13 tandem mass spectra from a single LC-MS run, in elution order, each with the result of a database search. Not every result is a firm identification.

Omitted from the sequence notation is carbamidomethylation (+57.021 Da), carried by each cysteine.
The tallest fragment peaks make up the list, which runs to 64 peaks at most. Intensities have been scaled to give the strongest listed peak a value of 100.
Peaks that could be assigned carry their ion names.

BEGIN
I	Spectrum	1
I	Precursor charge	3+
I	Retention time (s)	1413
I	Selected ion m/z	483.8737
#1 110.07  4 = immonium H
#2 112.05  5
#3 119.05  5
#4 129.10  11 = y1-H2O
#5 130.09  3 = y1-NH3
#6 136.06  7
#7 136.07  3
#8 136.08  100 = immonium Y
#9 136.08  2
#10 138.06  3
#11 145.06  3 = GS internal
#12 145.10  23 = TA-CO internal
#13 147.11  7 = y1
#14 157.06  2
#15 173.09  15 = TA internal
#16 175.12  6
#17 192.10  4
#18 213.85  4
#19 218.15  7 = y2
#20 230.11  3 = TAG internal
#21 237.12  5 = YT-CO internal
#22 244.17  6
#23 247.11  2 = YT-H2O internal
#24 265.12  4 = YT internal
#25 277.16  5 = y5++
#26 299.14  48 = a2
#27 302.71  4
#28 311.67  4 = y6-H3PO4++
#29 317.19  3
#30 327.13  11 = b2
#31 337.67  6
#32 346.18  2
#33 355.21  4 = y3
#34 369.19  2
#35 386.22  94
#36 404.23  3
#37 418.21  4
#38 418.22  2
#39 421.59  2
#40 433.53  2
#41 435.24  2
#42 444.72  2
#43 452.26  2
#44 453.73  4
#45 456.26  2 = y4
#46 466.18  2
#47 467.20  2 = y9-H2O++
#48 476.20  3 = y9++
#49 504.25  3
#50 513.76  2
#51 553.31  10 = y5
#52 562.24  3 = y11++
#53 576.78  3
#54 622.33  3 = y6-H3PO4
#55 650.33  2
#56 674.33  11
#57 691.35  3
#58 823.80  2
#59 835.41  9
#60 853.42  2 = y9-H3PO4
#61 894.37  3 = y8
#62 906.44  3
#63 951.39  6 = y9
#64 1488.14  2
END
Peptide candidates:
- YYTAGSSS(+79.97)PTHAK, probability 0.95
Measured neutral mass: 1448.599 Da

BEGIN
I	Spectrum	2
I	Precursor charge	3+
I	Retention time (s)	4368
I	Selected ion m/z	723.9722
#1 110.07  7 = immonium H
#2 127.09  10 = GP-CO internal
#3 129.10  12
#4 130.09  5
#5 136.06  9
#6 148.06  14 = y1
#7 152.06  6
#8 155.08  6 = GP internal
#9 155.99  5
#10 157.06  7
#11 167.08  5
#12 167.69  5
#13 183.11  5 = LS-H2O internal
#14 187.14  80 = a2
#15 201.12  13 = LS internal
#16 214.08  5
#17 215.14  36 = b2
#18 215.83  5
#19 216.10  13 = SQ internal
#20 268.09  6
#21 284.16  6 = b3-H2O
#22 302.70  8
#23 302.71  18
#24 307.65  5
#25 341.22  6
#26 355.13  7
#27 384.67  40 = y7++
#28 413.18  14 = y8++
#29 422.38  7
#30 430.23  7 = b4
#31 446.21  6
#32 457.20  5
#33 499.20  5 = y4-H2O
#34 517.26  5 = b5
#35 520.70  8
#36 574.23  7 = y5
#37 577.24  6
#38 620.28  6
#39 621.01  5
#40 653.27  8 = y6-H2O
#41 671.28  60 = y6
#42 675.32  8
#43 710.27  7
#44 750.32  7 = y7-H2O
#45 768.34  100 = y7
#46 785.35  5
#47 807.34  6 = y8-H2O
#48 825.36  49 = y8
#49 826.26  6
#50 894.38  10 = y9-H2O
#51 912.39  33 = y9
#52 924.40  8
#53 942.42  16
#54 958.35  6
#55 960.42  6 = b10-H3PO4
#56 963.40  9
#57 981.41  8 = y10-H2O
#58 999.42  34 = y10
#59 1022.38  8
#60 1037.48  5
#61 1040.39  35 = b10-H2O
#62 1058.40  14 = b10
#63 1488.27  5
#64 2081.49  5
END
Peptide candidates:
- TLSQSS(+79.97)ESGTLSSGPPGHTME, probability 0.45
- TLSQSSES(+79.97)GTLSSGPPGHTME, probability 0.45
Measured neutral mass: 2168.895 Da

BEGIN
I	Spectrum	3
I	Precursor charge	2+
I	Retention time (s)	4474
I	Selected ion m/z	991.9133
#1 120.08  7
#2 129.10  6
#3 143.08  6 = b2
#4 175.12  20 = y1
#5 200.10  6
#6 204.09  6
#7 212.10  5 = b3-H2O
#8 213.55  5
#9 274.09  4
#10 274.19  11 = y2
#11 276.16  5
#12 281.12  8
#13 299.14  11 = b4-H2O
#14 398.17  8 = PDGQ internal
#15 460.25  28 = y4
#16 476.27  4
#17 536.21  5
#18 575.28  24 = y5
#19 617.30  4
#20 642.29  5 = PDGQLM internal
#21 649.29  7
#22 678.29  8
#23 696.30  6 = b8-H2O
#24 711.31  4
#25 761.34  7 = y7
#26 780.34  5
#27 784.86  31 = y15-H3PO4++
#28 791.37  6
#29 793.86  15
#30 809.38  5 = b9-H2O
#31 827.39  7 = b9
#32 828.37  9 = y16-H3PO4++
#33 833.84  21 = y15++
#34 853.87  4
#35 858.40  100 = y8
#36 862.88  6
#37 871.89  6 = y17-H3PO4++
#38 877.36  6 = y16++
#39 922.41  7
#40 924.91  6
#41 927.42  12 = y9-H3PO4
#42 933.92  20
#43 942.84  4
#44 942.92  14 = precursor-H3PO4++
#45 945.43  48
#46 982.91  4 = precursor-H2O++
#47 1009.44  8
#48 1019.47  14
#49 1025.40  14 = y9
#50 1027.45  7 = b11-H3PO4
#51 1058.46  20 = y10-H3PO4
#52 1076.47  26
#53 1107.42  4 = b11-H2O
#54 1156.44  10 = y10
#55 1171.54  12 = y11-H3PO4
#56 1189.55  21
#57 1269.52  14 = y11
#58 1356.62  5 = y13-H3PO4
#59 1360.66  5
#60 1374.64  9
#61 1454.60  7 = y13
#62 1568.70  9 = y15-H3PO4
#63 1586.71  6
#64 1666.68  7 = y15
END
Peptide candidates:
- AASSPDGQLMS(+79.97)PGEN(+0.98)GEVR, probability 0.85
Measured neutral mass: 1981.812 Da

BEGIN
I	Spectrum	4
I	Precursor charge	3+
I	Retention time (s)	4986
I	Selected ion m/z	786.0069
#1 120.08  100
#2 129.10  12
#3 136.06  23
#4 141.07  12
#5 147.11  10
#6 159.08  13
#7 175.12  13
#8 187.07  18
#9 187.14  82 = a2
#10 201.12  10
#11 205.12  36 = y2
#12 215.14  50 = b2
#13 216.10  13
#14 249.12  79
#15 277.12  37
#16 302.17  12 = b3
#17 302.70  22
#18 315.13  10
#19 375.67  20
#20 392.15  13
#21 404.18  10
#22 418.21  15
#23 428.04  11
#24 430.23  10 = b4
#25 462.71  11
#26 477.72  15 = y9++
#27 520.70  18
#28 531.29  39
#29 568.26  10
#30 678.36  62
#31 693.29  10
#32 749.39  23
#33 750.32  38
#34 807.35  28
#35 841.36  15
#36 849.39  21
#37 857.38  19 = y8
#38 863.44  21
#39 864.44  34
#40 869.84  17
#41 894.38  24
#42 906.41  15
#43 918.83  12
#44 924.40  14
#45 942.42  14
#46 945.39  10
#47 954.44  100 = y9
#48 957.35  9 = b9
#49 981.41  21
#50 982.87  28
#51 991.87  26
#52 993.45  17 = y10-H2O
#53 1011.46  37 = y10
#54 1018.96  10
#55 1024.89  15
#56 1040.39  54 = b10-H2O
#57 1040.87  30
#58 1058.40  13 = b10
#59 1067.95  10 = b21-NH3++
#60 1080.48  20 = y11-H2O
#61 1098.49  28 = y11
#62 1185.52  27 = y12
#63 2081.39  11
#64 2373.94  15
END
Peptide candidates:
- TLSQS(+79.97)SESGTLSSGPPGHTMEVS, probability 0.45
- TLSQSS(+79.97)ESGTLSSGPPGHTMEVS, probability 0.40
- TLSQSSES(+79.97)GTLSSGPPGHTMEVS, probability 0.15
Measured neutral mass: 2354.999 Da

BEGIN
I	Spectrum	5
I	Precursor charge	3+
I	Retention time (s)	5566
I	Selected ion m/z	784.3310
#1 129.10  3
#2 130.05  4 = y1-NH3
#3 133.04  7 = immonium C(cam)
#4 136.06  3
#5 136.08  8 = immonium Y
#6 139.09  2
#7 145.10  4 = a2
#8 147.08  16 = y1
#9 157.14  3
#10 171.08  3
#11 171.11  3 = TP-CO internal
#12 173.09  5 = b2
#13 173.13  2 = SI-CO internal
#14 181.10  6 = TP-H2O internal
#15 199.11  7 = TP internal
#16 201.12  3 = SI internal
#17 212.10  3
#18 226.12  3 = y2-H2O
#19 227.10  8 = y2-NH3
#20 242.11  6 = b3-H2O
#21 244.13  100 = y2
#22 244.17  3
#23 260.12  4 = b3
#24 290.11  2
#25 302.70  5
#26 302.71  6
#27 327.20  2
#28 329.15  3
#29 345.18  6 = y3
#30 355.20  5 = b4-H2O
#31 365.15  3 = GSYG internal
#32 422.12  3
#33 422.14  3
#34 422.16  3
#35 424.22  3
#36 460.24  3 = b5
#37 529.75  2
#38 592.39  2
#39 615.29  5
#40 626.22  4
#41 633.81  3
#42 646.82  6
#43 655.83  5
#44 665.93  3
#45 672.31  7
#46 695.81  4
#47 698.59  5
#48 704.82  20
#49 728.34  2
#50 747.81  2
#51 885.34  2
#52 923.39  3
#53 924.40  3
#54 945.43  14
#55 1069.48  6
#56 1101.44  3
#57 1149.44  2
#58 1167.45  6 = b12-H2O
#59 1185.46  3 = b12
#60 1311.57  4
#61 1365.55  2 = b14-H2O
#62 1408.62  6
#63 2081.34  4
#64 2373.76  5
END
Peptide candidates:
- TASISSS(+79.97)PSEGTPTVGSYGCTPQ, probability 0.50
- TASISSSPSEGT(+79.97)PTVGSYGCTPQ, probability 0.15
- TASISSSPS(+79.97)EGTPTVGSYGCTPQ, probability 0.15
- TASISS(+79.97)SPSEGTPTVGSYGCTPQ, probability 0.10
Measured neutral mass: 2349.971 Da

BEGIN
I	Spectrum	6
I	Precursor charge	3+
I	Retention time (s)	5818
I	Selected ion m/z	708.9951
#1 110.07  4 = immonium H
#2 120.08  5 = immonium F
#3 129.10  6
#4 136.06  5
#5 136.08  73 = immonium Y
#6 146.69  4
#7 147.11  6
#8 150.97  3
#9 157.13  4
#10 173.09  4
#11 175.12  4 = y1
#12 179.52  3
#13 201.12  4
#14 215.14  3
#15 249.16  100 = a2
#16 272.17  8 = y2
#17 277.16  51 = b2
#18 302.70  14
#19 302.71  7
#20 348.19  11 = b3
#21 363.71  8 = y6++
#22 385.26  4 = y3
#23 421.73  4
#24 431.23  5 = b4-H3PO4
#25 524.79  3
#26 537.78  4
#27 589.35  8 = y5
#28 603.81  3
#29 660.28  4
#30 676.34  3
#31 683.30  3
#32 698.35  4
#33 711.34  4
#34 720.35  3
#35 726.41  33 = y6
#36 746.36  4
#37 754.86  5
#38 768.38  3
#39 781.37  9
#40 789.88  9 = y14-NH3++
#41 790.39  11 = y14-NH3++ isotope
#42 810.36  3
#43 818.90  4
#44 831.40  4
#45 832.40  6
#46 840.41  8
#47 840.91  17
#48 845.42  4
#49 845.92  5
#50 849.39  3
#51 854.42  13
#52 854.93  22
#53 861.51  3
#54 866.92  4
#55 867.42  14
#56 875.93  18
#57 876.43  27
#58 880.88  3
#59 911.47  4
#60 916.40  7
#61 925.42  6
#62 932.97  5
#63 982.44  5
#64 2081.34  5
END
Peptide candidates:
- YLAT(+79.97)ASTMDHARHGFLPR as its M+1 isotope, probability 0.40
- YLATAS(+79.97)TMDHARHGFLPR as its M+1 isotope, probability 0.25
- YLATAST(+79.97)MDHARHGFLPR as its M+1 isotope, probability 0.05
Measured neutral mass: 2123.963 Da (M+1 peak)

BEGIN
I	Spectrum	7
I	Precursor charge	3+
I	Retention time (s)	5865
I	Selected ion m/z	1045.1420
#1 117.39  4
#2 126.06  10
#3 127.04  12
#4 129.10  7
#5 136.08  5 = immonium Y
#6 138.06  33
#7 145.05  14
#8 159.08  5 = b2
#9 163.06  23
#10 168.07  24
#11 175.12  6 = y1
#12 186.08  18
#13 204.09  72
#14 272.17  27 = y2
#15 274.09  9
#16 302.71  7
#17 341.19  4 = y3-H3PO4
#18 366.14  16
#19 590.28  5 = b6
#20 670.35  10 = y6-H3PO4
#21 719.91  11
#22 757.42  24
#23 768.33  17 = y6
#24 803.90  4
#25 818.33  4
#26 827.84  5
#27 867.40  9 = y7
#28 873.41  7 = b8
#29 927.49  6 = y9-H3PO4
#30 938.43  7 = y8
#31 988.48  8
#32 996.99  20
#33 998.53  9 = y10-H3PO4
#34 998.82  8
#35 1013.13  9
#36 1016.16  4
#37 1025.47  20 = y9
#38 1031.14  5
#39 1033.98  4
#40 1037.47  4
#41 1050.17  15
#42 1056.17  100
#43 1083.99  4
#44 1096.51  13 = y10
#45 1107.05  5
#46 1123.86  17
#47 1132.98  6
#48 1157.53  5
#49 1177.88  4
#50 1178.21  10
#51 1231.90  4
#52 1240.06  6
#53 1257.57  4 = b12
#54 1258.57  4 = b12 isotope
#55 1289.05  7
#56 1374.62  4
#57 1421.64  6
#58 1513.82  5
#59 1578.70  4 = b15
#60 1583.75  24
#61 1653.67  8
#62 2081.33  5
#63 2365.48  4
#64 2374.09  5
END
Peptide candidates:
- ASESSKPWPDATYGTGSASRASAVSELS(+79.97)PR as its M+1 isotope, probability 0.85
Measured neutral mass: 3132.404 Da (M+1 peak)

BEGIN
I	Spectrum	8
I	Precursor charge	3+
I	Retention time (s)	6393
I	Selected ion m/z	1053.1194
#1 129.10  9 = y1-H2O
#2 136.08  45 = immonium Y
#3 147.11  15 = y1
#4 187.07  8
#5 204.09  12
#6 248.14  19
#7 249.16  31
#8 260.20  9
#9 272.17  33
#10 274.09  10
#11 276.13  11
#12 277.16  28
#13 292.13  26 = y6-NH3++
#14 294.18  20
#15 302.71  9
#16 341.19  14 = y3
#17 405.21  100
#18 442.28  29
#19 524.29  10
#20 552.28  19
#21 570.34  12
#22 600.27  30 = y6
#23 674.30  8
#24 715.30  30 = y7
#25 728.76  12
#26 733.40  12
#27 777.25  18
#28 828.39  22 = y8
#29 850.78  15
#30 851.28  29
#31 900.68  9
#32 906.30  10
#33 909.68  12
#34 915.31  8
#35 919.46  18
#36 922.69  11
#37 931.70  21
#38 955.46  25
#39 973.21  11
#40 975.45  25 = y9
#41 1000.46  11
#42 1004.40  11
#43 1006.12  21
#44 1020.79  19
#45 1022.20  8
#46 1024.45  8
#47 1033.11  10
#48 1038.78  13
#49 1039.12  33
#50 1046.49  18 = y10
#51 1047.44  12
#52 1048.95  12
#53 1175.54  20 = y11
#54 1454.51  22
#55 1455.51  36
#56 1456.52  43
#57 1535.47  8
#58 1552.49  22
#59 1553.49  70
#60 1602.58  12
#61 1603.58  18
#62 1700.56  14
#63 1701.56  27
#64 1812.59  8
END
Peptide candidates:
- GSYLTHEAS(+79.97)GLDEQGEAREAFLN(+0.98)GSDGHK as its M+1 isotope, probability 0.55
Measured neutral mass: 3156.336 Da (M+1 peak)

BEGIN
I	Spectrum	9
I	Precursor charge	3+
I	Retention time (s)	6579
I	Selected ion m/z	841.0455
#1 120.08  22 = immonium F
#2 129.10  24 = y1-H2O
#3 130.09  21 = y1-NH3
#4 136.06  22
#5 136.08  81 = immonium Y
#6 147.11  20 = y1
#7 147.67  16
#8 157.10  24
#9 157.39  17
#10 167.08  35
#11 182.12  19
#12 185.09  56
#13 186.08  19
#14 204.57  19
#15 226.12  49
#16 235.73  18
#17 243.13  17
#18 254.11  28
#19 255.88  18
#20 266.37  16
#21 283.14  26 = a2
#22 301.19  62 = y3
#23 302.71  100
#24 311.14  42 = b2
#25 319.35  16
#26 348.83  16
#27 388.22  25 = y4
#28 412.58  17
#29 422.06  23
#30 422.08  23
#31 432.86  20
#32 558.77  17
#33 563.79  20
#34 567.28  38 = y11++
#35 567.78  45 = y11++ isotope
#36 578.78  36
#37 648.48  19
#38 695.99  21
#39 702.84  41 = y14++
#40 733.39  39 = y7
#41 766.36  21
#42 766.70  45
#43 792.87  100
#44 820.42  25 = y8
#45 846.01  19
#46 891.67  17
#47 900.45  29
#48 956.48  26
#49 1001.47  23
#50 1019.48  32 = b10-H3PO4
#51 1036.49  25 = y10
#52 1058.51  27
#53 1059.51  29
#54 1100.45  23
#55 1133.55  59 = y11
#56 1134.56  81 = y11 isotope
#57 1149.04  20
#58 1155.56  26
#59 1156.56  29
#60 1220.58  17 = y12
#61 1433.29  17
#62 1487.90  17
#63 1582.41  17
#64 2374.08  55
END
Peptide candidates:
- YFASSS(+79.97)PPLSPSSPSESPTFSPGK, probability 0.45
- YFAS(+79.97)SSPPLSPSSPSESPTFSPGK, probability 0.15
- YFASS(+79.97)SPPLSPSSPSESPTFSPGK, probability 0.15
- YFASSSPPLS(+79.97)PSSPSESPTFSPGK, probability 0.15
Measured neutral mass: 2520.115 Da

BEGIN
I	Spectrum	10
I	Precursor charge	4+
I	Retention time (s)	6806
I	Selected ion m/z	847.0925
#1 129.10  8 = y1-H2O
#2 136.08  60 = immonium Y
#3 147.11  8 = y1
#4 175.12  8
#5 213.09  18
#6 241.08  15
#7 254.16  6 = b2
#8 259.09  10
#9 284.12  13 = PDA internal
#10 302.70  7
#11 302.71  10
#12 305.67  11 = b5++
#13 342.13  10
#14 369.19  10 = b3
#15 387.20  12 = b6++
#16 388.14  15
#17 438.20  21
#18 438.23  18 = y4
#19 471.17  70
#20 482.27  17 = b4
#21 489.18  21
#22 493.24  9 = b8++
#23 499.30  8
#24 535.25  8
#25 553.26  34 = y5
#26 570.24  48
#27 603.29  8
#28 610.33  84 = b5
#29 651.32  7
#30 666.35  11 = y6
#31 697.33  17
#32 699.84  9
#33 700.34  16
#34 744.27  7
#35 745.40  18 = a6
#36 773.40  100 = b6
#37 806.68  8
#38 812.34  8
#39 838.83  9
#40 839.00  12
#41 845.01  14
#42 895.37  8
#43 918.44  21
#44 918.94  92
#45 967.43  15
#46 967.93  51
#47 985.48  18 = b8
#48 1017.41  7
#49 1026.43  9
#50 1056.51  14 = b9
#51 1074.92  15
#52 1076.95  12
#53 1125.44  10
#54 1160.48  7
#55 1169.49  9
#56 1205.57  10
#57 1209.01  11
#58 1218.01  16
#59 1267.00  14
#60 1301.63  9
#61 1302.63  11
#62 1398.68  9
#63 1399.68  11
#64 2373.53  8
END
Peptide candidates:
- RPDIQYPDATDEDIT(+79.97)S(+79.97)HMESEELN(+0.98)GAYK, probability 0.90
Measured neutral mass: 3384.341 Da

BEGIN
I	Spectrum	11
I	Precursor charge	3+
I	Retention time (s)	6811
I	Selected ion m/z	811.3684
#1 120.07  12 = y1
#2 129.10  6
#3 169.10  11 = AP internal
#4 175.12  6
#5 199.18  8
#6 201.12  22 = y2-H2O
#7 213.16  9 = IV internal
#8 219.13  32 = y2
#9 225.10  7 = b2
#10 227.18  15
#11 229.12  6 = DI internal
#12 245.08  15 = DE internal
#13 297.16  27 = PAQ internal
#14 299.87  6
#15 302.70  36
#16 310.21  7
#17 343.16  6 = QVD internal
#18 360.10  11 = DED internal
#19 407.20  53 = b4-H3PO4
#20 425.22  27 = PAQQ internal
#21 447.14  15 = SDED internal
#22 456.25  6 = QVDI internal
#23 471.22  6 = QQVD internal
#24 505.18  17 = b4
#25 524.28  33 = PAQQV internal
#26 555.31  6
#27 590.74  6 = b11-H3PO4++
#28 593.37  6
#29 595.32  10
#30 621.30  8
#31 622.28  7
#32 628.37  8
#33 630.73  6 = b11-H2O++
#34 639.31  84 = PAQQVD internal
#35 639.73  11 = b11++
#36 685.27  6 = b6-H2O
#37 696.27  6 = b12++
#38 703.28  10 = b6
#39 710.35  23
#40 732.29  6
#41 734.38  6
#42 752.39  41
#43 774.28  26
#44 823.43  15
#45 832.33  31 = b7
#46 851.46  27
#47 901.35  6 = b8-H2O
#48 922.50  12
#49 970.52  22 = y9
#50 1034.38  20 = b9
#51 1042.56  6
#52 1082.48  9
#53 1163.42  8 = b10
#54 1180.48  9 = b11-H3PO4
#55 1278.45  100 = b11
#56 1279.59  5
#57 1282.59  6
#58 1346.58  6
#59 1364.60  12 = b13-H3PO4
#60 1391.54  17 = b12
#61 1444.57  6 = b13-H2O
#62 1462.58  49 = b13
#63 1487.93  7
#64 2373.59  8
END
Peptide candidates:
- HSS(+79.97)LPTESDEDIAPAQQVDIVT, probability 0.90
- HS(+79.97)SLPTESDEDIAPAQQVDIVT, probability 0.05
- HSSLPT(+79.97)ESDEDIAPAQQVDIVT, probability 0.05
Measured neutral mass: 2431.083 Da

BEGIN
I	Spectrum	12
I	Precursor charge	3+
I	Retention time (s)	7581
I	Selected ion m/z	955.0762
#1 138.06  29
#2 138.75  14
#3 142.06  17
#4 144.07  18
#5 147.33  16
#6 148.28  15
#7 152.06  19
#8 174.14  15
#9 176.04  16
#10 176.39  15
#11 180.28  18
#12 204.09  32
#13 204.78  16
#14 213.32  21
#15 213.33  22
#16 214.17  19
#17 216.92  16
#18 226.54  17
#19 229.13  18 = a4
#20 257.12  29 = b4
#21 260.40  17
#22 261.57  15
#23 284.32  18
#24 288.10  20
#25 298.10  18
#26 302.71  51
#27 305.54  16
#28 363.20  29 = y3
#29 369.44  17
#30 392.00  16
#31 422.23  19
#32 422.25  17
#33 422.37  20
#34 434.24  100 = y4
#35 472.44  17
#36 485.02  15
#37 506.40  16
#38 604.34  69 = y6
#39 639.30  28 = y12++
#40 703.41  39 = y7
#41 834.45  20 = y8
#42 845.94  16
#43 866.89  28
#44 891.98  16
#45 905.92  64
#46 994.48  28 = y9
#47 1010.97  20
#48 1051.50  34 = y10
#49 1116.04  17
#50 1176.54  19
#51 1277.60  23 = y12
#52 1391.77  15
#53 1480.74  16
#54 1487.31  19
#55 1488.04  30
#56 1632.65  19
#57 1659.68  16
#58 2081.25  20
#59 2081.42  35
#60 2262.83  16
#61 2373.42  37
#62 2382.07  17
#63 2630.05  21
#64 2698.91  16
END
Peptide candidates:
- GAGAAS(+79.97)STDSLDTLSN(+0.98)GPEGCMVAVATSR, probability 0.85
Measured neutral mass: 2862.207 Da

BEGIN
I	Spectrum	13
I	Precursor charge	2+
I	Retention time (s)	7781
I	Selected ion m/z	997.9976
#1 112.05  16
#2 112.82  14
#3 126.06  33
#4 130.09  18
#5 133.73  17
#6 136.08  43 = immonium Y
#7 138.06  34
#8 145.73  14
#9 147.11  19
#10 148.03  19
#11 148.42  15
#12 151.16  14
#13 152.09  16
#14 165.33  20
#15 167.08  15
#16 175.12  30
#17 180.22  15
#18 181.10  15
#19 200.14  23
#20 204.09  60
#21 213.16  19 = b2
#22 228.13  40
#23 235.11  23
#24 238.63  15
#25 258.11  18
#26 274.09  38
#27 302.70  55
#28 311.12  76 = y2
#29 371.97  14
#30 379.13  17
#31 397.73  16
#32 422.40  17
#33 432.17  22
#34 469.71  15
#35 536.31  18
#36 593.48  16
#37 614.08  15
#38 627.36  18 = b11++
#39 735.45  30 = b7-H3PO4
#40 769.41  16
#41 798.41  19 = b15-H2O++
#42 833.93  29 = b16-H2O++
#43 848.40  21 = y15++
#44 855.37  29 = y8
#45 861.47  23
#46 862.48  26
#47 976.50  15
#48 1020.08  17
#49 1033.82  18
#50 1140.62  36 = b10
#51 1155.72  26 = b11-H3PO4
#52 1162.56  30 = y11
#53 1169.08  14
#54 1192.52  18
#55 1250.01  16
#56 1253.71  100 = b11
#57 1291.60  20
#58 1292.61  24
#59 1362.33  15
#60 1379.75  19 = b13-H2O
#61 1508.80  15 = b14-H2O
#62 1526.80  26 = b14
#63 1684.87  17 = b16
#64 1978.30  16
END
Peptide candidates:
- VLSPLRS(+79.97)PPLIGSESAYE, probability 0.60
- VLS(+79.97)PLRSPPLIGSESAYE, probability 0.10
Measured neutral mass: 1993.981 Da

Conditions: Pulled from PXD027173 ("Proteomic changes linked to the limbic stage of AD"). The origin of the sample is Homo sapiens. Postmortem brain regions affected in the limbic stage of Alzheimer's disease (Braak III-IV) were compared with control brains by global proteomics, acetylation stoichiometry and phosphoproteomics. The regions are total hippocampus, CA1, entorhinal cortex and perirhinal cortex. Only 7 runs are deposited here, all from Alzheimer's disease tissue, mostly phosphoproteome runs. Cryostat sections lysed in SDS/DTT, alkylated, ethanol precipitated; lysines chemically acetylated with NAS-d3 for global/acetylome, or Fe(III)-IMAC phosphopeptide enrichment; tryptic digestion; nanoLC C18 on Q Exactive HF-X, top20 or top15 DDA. Recorded for this sample: material: brain tissue, hippocampal formation; clinical group: Alzheimer's disease (Braak stage III-IV); extract: Fe(III)-IMAC phosphopeptide enrichment. Digestion: trypsin. Fragmentation type: HCD.